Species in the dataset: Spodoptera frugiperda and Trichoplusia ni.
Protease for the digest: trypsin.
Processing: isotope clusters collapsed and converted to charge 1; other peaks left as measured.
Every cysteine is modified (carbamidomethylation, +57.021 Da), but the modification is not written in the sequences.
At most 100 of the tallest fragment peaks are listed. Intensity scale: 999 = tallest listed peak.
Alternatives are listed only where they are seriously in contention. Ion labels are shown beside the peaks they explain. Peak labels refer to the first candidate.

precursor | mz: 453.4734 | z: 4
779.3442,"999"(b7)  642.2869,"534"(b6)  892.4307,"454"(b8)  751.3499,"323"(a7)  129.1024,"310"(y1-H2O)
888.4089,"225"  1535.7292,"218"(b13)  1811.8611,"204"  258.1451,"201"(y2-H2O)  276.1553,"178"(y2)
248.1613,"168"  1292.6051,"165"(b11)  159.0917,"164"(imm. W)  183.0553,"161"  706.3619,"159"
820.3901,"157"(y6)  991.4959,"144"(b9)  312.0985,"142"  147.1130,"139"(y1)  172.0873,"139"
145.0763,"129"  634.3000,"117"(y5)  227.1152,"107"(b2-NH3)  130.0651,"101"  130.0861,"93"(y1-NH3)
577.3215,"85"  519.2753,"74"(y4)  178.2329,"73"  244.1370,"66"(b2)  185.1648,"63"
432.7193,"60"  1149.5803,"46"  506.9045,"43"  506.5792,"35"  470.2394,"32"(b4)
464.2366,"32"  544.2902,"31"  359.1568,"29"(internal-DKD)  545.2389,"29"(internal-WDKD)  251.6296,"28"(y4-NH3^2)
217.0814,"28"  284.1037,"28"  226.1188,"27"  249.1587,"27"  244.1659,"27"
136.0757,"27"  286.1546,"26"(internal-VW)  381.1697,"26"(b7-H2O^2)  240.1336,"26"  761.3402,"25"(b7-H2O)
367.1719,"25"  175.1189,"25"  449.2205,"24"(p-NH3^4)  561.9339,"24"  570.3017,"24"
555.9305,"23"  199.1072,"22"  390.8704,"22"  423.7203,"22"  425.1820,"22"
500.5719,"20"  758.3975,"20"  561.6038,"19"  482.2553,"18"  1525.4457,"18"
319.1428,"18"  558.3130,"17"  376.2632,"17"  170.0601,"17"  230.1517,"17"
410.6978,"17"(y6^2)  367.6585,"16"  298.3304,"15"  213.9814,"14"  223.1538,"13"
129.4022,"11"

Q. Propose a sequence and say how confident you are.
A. SRPEGDHLVWDKDEK - 99%

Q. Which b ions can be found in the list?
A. b2, b4, b6, b7, b8, b9, b11 and b13.